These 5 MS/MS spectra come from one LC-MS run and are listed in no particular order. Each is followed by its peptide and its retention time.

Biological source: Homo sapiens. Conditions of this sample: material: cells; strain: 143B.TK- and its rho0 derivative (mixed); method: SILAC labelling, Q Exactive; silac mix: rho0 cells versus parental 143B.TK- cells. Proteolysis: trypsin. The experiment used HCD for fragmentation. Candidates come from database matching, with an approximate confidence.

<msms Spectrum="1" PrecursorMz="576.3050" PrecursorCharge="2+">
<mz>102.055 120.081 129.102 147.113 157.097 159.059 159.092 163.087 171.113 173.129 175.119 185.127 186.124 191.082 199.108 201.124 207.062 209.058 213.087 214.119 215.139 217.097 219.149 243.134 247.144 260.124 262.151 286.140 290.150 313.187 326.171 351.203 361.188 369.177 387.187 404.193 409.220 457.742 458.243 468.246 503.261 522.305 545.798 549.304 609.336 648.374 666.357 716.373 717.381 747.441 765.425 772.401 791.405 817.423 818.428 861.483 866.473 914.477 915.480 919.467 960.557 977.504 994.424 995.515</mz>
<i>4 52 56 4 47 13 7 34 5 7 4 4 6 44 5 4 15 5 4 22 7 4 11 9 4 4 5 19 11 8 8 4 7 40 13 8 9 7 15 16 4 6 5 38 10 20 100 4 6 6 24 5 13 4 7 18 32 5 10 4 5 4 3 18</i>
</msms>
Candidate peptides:
  (+43.01)-LETVGSIFSR: secure
Fragment annotation:
y6 666.357
a1 129.102
immonium F 120.081
b1 157.097
b3-H2O 369.177
y8 866.473
y7 765.425
b2 286.140
y9 995.515
b4-H2O 468.246
b3 387.187
y5 609.336
y3 409.220
internal-TV-CO 173.129
y4 522.305
y2 262.151
internal-TV 201.124
immonium E 102.055
y1 175.119
RT: 186.8 min

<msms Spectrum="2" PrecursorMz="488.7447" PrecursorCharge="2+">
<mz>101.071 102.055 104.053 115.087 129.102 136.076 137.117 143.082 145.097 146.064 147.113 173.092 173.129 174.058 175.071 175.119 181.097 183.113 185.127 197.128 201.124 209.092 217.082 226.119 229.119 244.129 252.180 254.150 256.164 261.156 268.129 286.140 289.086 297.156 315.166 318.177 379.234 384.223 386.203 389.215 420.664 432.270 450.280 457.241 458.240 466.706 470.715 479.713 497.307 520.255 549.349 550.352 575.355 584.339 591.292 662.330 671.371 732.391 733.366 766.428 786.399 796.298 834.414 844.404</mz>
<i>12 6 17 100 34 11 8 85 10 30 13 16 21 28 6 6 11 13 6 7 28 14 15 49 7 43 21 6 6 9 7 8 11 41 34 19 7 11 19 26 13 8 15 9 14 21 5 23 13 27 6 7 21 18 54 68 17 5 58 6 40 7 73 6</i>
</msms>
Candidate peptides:
  (+43.01)-VTAAAMAGNK: probable
Fragment annotation:
a1 115.087
b1 143.082
y9 834.414
y7 662.330
y8 733.366
y6 591.292
b2-H2O 226.119
b2 244.129
b3-H2O 297.156
y1-H2O 129.102
b3 315.166
y5 520.255
y4 389.215
y3 318.177
b4 386.203
immonium M 104.053
internal-TA 173.092
y1 147.113
internal-TA-CO 145.097
y2 261.156
b5 457.241
RT: 50.7 min

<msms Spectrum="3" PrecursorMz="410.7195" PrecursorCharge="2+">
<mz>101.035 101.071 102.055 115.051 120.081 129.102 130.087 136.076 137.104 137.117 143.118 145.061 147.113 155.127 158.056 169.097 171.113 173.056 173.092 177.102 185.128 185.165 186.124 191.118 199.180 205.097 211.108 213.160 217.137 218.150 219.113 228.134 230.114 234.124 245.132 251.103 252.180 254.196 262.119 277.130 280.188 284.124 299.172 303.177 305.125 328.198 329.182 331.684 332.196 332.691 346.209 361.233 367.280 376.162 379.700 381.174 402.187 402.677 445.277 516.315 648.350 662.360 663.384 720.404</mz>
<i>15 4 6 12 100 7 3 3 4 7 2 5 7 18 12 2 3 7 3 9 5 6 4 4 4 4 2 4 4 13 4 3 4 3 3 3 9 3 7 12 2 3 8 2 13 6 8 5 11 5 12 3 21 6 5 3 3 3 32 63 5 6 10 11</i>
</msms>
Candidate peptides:
  (+43.01)-GGFAVQAK: secure
Fragment annotation:
immonium F 120.081
y5 516.315
y4 445.277
b1 101.035
b3 305.125
y2 218.150
a3 277.130
y3 346.209
b2 158.056
y7 720.404
y6²⁺ 332.196
y6 663.384
internal-GF-CO 177.102
y3-NH3 329.182
internal-AVQ 299.172
y1 147.113
y1-H2O 129.102
b4 376.162
y3-H2O 328.198
internal-FA-CO 191.118
internal-FA 219.113
immonium Q 101.071
internal-GF 205.097
internal-VQ 228.134
y1-NH3 130.087
internal-AV 171.113
internal-AV-CO 143.118
RT: 41.6 min

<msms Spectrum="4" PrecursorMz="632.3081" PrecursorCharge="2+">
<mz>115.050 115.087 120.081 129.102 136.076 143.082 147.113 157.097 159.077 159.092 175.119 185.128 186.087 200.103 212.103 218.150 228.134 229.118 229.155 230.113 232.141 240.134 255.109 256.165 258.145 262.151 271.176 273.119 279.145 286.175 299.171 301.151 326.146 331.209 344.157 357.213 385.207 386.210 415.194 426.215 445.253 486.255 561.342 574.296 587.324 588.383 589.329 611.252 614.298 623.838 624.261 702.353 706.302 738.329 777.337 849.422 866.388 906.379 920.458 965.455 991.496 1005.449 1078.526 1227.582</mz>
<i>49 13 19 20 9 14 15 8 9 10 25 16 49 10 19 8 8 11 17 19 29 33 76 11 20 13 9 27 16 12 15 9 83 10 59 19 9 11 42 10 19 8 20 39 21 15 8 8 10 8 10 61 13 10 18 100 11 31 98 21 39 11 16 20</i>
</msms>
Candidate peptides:
  (+43.01)-AASAAFQENVGR: secure
Fragment annotation:
y7 849.422
y8 920.458
b4-H2O 326.146
b3-H2O 255.109
y6 702.353
b4 344.157
b2 186.087
b1 115.050
b5 415.194
y9 991.496
y5 574.296
y2 232.141
b3 273.119
y1 175.119
internal-VG-CO 129.102
y4 445.253
internal-ASA-H2O 212.103
internal-ASA 230.113
immonium F 120.081
y10 1078.526
internal-AA 143.082
internal-AA-CO 115.087
y3 331.209
internal-ASAA 301.151
internal-AS 159.077
internal-VG 157.097
RT: 82.1 min

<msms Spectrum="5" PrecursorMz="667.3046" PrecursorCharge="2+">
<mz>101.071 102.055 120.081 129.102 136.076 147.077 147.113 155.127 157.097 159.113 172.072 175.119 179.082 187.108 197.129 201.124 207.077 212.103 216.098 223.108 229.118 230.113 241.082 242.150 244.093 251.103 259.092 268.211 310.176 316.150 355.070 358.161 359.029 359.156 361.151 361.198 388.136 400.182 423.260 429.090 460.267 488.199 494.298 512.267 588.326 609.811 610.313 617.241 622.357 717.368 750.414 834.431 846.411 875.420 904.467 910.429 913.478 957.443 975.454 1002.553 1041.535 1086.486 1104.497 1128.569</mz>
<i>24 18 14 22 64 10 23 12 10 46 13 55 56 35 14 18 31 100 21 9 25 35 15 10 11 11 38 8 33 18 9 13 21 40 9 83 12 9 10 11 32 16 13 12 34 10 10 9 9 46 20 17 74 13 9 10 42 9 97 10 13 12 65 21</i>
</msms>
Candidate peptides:
  (+43.01)-SVEEEEQVWR: secure
Fragment annotation:
b2-H2O 212.103
y7 975.454
y2 361.198
y6 846.411
y8 1104.497
y1 175.119
y5 717.368
b3 359.156
internal-EE 259.092
b2 230.113
y4 588.326
y3 460.267
internal-VE 229.118
immonium Q 101.071
immonium E 102.055
internal-VE-CO 201.124
b4 488.199
internal-EE-H2O 241.082
internal-VEE 358.161
internal-EEE 388.136
y8-H2O 1086.486
y7-H2O 957.443
b5 617.241
RT: 111.0 min